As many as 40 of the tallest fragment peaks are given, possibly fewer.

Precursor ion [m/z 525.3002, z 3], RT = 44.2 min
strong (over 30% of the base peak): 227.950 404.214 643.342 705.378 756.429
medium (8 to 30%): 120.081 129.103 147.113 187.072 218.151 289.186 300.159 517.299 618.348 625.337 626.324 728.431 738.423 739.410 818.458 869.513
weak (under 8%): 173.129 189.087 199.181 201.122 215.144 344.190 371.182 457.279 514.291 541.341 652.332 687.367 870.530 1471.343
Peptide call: KNTLGELISTLN(deam)AAK [0.99]
Calculated monoisotopic mass: 1572.8723 Da
Precursor mass error: +4.1 ppm
Share of listed intensity explained: 78%
Protein: Triosephosphate isomerase (Tpi1, A0AAX6QB31)
Organism: Heterocephalus glaber
Precursor neutral mass: 1572.879 Da
Interpreted peaks: y1-H2O = 129.10; y1 = 147.11; int(GE) = 187.07; int(ST) = 189.09; y2-NH3 = 201.12; y2 = 218.15; y3 = 289.19; b3 = 344.19; y4 = 404.21; b4 = 457.28; b5 = 514.29; y5 = 517.30; y6 = 618.35; b6-H2O = 625.34; b6-NH3 = 626.32; b6 = 643.34; y7-H2O = 687.37; y7 = 705.38; a7 = 728.43; b7-H2O = 738.42; b7-NH3 = 739.41; b7 = 756.43; y8 = 818.46; b8 = 869.51

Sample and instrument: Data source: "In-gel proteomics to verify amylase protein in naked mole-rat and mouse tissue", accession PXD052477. Species in the dataset: Mus musculus and Heterocephalus glaber. Proteins were cut into peptides with trypsin. Instrument used: Orbitrap Exploris 480. Fragmentation used: HCD.